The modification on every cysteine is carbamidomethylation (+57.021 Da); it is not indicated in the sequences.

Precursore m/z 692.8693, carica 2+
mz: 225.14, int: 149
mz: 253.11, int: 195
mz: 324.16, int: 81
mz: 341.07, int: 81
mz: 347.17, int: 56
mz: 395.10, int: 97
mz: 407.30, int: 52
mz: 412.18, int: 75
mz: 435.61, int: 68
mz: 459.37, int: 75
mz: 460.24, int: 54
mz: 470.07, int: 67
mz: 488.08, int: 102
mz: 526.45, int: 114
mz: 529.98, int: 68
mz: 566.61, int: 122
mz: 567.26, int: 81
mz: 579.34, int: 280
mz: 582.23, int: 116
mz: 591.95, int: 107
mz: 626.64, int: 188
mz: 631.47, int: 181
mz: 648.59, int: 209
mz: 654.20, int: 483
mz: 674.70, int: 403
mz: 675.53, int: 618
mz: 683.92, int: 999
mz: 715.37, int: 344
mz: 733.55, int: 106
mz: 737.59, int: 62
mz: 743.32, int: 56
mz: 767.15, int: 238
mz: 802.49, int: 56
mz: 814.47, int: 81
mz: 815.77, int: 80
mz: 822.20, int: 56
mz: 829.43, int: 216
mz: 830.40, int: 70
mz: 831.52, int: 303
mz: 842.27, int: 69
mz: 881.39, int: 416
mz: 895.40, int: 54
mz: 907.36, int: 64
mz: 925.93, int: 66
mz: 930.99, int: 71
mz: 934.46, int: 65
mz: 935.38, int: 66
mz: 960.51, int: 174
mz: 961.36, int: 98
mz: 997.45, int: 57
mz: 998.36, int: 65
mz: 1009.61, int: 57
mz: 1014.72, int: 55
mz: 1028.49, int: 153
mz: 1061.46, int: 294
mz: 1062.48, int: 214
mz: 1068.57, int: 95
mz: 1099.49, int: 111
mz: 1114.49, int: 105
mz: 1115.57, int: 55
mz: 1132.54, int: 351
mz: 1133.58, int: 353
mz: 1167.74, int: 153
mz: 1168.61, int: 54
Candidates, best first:
1. [+26.0157]-LLATEQEDAAVAK (possible)
Measured neutral mass: 1383.724 Da
Matched peaks: a2 (225.14), b2 (253.11), b3 (324.16), b4-H2O (407.30), y5 (459.37), a5 (526.45), prec-H2O++ (683.92), y8-NH3 (814.47), y8 (831.52), y9 (960.51), y9 13C (961.36), b9 (997.45), y10 (1061.46), y10 13C (1062.48), b10 (1068.57), y11-H2O (1114.49), y11 (1132.54), b11 (1167.74), b11 13C (1168.61)

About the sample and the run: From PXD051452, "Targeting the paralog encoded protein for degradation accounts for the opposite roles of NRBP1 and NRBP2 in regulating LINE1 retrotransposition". Material from Homo sapiens was analysed. Recorded for this sample: strain: MCF-7; material: cells; extract: immunoprecipitate, in-gel trypsin digest. The proteins had been digested by trypsin. Fragment m/z values are accurate only to about 0.5.